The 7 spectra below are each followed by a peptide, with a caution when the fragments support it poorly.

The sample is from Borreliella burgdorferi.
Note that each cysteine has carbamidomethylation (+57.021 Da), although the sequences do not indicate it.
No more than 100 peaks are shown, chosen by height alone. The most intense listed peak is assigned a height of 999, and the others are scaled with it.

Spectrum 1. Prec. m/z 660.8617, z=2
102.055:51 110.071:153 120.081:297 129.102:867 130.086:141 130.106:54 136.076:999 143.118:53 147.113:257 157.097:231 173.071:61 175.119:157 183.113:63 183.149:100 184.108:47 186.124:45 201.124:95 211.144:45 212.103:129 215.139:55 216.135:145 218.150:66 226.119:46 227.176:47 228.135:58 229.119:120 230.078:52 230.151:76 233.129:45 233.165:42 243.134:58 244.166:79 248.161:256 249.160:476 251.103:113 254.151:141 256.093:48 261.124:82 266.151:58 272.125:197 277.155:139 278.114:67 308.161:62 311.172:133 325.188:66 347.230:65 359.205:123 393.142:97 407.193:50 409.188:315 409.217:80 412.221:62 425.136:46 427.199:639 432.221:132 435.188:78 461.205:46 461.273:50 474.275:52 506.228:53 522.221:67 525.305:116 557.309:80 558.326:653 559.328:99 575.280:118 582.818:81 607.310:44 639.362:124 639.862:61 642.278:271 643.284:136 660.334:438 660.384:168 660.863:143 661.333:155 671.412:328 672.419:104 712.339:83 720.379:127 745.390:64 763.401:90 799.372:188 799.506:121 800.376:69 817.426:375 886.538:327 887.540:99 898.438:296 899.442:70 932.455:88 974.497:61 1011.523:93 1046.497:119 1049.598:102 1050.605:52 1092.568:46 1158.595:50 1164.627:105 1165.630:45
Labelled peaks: {"136.08": "imm(Y)", "129.10": "y1-H2O", "558.33": "y5", "671.41": "y6", "886.54": "y8", "147.11": "y1", "248.16": "y2", "130.09": "y1-NH3", "311.17": "internal-PNV", "799.51": "y7", "525.31": "y9(2+)", "1164.63": "y10", "672.42": "y6 isotope", "1049.60": "y9", "559.33": "y5 isotope", "887.54": "y8 isotope", "582.82": "y10(2+)", "230.15": "y2-H2O", "325.19": "internal-LPN", "347.23": "y3", "412.22": "internal-PNVT", "243.13": "a2", "130.11": "y1-H2O isotope", "1050.61": "y9 isotope", "461.27": "y4", "1165.63": "y10 isotope"}
Best hit: (+42.01)-LDYSKLPNVTK picked at isotope +1 (99%)
Formula: C60H98N14O19
Theoretical neutral mass: 1318.7133 Da
Observed mass: 1319.709 Da (M+1 peak)

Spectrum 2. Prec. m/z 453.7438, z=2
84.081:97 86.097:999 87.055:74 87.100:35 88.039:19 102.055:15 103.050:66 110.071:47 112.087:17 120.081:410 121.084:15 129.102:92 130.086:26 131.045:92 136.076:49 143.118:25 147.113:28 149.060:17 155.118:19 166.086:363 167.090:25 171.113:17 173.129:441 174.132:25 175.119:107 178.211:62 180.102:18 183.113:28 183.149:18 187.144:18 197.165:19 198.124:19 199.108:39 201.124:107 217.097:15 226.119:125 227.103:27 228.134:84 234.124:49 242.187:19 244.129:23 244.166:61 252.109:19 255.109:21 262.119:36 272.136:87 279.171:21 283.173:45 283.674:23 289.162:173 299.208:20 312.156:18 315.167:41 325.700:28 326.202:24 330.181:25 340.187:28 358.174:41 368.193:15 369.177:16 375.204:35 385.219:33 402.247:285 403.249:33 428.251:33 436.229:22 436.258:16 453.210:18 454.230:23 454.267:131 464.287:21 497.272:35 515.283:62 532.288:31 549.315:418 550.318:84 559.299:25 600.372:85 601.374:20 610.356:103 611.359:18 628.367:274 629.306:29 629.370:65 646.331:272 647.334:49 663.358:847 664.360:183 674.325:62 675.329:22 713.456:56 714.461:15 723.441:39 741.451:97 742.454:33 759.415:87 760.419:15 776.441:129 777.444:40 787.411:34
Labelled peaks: {"86.10": "imm(L/I)", "663.36": "y5", "549.32": "y4", "120.08": "imm(F)", "402.25": "y3", "646.33": "y5-NH3", "664.36": "y5 isotope", "289.16": "y2", "776.44": "y6", "175.12": "y1", "759.42": "y6-NH3", "272.14": "y2-NH3", "550.32": "y4 isotope", "228.13": "internal-LN", "87.06": "imm(N)", "647.33": "y5-NH3 isotope", "234.12": "internal-NF-CO", "777.44": "y6 isotope", "262.12": "internal-NF", "375.20": "internal-LNF", "87.10": "imm(L/I) isotope", "385.22": "y3-NH3", "403.25": "y3 isotope", "532.29": "y4-NH3", "112.09": "imm(R-NH3)", "760.42": "y6-NH3 isotope", "121.08": "imm(F) isotope", "102.06": "a1"}
Best hit: (+42.01)-SLNFLNR picked at isotope +1 (90%)
Formula: C40H64N12O12
Theoretical neutral mass: 904.4767 Da
Observed mass: 905.473 Da (M+1 peak)

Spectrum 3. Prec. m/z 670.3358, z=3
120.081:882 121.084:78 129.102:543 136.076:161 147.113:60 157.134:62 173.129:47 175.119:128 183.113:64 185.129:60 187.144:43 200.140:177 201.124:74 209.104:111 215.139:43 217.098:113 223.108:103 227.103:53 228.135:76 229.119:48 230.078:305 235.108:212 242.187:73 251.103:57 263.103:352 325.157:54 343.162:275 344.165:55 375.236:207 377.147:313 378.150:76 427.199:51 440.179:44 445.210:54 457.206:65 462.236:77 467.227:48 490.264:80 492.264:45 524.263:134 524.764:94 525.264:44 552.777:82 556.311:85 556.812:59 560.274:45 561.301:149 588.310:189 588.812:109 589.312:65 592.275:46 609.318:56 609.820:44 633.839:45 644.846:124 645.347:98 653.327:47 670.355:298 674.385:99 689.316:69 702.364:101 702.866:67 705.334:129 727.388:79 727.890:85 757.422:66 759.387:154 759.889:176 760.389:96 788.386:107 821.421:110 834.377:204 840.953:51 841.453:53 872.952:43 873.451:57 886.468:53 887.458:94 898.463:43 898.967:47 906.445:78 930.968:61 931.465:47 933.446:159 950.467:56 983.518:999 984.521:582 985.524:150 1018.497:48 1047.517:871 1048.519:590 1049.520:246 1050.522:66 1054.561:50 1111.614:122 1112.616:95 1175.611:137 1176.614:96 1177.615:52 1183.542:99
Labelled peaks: {"983.52": "y9-CH4SO", "120.08": "imm(F)", "1047.52": "y9", "1048.52": "y9 isotope", "984.52": "y9-CH4SO isotope", "263.10": "b2", "377.15": "b3", "230.08": "internal-DN", "343.16": "internal-DNI", "1049.52": "y9 2nd isotope", "235.11": "a2", "375.24": "y3", "588.31": "y10(2+)", "200.14": "internal-NI-CO", "933.45": "y8-NH3", "985.52": "y9-CH4SO 2nd isotope", "561.30": "y5", "1175.61": "y10", "524.26": "y9(2+)", "175.12": "y1", "644.85": "y11(2+)", "1111.61": "y10-CH4SO", "821.42": "y7", "588.81": "y10(2+) isotope", "702.36": "y12(2+)", "674.39": "y6", "645.35": "y11(2+) isotope", "1176.61": "y10 isotope", "1112.62": "y10-CH4SO isotope", "524.76": "y9(2+) isotope", "887.46": "y8-CH4SO isotope", "556.31": "y10-CH4SO(2+)", "490.26": "y4", "121.08": "imm(F) isotope", "378.15": "b3 isotope", "228.14": "internal-NI", "201.12": "internal-SI", "242.19": "internal-IK", "702.87": "y12(2+) isotope", "757.42": "y7-CH4SO", "1050.52": "y9 3rd isotope", "457.21": "internal-DNIN", "589.31": "y10(2+) 2nd isotope", "183.11": "internal-SI-H2O", "157.13": "internal-LA-CO", "185.13": "internal-LA", "556.81": "y10-CH4SO(2+) isotope", "873.45": "y15(2+) isotope", "950.47": "y8", "344.17": "internal-DNI isotope", "227.10": "internal-PE", "841.45": "y15-CH4SO(2+) isotope", "886.47": "y8-CH4SO", "1177.62": "y10 2nd isotope", "840.95": "y15-CH4SO(2+)", "229.12": "internal-DI", "467.23": "y8-NH3(2+)", "173.13": "internal-SI-CO", "492.26": "y9-CH4SO(2+)", "525.26": "y9(2+) 2nd isotope", "872.95": "y15(2+)"}
Best hit: FDNINDIKPEM(+15.99)LADSIR picked at isotope +2 (99%)
Formula: C86H139N23O30S
Theoretical neutral mass: 2005.9779 Da
Observed mass: 2007.986 Da (M+2 peak)

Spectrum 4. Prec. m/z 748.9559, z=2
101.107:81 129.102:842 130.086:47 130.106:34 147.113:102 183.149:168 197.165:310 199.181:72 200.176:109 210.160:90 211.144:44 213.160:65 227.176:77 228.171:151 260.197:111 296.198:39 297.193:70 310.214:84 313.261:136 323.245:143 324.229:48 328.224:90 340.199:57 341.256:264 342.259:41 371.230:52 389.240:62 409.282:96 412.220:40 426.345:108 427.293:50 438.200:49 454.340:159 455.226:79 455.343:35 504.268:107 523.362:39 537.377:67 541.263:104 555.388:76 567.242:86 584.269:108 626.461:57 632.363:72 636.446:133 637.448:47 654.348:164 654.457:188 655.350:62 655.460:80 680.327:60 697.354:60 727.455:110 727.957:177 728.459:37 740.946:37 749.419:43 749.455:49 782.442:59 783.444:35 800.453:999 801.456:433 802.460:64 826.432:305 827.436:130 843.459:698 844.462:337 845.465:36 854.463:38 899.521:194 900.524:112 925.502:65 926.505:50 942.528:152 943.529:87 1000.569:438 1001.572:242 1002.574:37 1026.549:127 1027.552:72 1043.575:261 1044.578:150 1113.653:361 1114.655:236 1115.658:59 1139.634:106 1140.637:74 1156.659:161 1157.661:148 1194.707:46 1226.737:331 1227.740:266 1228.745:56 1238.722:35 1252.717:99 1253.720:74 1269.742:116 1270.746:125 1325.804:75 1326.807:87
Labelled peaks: -
Best hit: no confident match
Observed mass: 1495.897 Da

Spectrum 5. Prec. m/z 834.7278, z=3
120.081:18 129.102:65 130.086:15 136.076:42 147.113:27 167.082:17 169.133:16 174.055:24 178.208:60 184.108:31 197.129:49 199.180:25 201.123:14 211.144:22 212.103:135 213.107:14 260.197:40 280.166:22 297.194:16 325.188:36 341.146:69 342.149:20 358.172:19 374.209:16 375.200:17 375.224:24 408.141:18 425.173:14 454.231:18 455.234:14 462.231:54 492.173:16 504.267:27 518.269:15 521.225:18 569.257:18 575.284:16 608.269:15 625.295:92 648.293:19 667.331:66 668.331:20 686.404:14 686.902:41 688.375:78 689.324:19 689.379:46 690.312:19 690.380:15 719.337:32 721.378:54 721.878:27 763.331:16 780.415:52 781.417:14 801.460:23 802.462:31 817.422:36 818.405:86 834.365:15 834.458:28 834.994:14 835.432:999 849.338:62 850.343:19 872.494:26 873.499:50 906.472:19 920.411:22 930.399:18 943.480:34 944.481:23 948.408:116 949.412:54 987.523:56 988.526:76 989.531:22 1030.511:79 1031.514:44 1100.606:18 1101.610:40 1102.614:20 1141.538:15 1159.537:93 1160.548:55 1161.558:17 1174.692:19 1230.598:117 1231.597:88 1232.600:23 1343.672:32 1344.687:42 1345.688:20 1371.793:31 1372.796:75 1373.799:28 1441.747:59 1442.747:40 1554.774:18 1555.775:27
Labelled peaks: {"1230.60": "y10", "1231.60": "y10 isotope", "1030.51": "y8", "667.33": "y5", "129.10": "y1-H2O", "780.42": "y6", "1031.51": "y8 isotope", "136.08": "imm(Y)", "260.20": "y2", "943.48": "y7", "1555.78": "y13", "147.11": "y1", "504.27": "y4", "375.22": "y3", "944.48": "y7 isotope", "1232.60": "y10 2nd isotope", "668.33": "y5 isotope", "930.40": "b7-NH3", "408.14": "internal-YED", "569.26": "internal-YLYE", "521.23": "internal-LYED", "130.09": "y1-NH3", "781.42": "y6 isotope"}
Best hit: (+42.01)-DKW(+15.99)TGW(+15.99)VPN(+0.98)IAESYLYEDIK (85%)
Formula: C116H164N24O38
Theoretical neutral mass: 2501.1638 Da
Observed mass: 2501.162 Da

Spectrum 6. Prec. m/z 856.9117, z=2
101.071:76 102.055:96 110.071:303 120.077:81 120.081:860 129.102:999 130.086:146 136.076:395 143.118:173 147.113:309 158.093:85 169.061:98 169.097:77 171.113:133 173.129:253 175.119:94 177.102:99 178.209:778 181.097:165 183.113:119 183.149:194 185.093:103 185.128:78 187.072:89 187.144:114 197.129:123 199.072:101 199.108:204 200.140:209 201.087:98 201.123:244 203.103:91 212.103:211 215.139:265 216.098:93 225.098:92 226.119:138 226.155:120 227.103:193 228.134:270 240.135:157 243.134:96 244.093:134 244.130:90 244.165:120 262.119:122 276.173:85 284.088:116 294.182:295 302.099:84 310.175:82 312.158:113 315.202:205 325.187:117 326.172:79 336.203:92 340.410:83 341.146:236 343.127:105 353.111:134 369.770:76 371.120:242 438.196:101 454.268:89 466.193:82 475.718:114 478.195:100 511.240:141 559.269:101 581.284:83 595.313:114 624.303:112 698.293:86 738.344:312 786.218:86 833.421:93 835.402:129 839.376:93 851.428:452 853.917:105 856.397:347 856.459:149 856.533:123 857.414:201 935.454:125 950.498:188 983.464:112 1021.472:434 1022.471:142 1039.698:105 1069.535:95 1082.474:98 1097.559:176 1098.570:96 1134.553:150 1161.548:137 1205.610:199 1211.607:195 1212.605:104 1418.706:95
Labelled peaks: {"129.10": "y1-H2O", "120.08": "imm(F)", "851.43": "y7", "738.34": "y6", "147.11": "y1", "294.18": "y2", "371.12": "b4-H2O", "1211.61": "y10", "950.50": "y8", "1097.56": "y9", "130.09": "y1-NH3", "284.09": "b3-H2O", "624.30": "y5", "1212.61": "y10 isotope", "478.20": "internal-NTN(+0.98)F", "169.06": "b2-H2O", "102.06": "a1", "1098.57": "y9 isotope", "833.42": "y7-H2O", "187.07": "b2", "276.17": "y2-H2O", "302.10": "b3"}
Best hit: EGDSLNFVINNTN(+0.98)FK (60%); EGDSLNFVINN(+0.98)TNFK (30%)
The peaks do not settle the modification site.
Observed mass: 1711.809 Da

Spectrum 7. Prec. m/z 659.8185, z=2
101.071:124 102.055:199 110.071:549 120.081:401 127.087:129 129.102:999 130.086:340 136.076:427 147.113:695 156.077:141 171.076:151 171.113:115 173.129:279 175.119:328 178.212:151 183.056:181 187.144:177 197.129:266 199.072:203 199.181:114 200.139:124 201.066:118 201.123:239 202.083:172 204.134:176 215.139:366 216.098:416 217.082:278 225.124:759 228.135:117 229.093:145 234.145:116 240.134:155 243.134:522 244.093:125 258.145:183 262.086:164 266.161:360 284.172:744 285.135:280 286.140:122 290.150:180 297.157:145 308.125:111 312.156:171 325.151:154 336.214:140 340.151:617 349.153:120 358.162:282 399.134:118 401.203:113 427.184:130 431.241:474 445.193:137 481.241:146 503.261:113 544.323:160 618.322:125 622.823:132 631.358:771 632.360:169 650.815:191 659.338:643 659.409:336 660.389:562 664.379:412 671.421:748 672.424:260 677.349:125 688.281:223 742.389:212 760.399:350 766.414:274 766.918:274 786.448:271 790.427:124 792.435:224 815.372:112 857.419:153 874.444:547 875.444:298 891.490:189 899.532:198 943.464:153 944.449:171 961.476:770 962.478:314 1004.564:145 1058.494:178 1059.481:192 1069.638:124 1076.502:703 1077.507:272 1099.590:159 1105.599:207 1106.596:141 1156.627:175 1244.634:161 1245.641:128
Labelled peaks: -
Best hit: not identified
Observed mass: 1317.622 Da